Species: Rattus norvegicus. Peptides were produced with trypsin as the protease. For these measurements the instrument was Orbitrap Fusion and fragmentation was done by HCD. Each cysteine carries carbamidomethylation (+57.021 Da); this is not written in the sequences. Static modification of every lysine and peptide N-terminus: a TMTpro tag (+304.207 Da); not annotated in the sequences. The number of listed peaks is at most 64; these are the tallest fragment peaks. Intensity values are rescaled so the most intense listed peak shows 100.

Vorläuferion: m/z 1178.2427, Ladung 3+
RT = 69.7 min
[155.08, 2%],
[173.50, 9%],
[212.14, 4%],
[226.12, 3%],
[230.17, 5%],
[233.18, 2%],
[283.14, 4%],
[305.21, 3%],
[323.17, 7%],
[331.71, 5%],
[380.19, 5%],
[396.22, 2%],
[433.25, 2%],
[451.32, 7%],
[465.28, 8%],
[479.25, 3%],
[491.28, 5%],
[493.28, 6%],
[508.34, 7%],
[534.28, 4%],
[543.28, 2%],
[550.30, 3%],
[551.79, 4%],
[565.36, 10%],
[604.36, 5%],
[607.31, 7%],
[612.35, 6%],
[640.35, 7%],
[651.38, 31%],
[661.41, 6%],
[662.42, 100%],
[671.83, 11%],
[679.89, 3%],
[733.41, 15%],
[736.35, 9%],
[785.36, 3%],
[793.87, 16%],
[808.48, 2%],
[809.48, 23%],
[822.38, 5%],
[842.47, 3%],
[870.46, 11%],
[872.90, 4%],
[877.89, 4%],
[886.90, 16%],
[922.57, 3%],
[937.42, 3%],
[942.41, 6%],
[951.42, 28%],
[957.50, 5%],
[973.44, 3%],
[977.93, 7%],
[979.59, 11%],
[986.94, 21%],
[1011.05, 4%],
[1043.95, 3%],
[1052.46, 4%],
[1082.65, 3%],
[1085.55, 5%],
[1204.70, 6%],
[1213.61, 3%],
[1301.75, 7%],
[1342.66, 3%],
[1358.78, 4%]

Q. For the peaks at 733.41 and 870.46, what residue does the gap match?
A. The gap equals 137.05 and corresponds to histidine (H), which has a residue mass of 137.06.

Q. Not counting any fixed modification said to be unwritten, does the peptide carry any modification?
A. No, none.

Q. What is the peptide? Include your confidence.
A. GELEHSQQEEDGEEAMAGPPQGLFPGGK
Estimated confidence: near certain

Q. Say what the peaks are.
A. 662.42 y4; 651.38 y10^2; 951.42 b14^2; 809.48 y5; 986.94 b15^2; 886.90 b13^2; 793.87 b11^2; 733.41 b4; 870.46 b5; 979.59 y7; 671.83 b9^2; 565.36 y3; 736.35 b10^2; 607.31 b8^2; 977.93 b15-H2O^2; 640.35 int(PPQGLF); 1301.75 y10; 508.34 y2; 451.32 y1; 323.17 int(PPQ); 493.28 int(PPQGL); 942.41 b14-H2O^2; 1204.70 y9; 380.19 int(LEH); 604.36 b3; 822.38 b12^2; 491.28 b2; 331.71 y4^2; 1085.55 b7; 957.50 b6; 534.28 b7-H2O^2; 1358.78 y11; 877.89 b13-H2O^2; 1052.46 b16^2; 283.14 int(PQG); 226.12 int(PQ); 1342.66 b9; 922.57 y6; 1213.61 b8; 479.25 b6^2; 1043.95 b16-NH3^2; 305.21 whole tag; 785.36 b11-NH3^2; 842.47 a5; 679.89 y11^2; 543.28 b7^2; 396.22 int(PQGL); 155.08 int(GP)

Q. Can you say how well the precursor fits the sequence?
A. m/z (calc) = 1178.2431; error = -0.3 ppm.

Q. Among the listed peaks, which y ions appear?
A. y1, y2, y3, y4, y5, y6, y7, y9, y10 and y11.

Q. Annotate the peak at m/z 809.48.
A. Identity of m/z 809.48: y5 - the last 5 residues (FPGGK), charge 1+.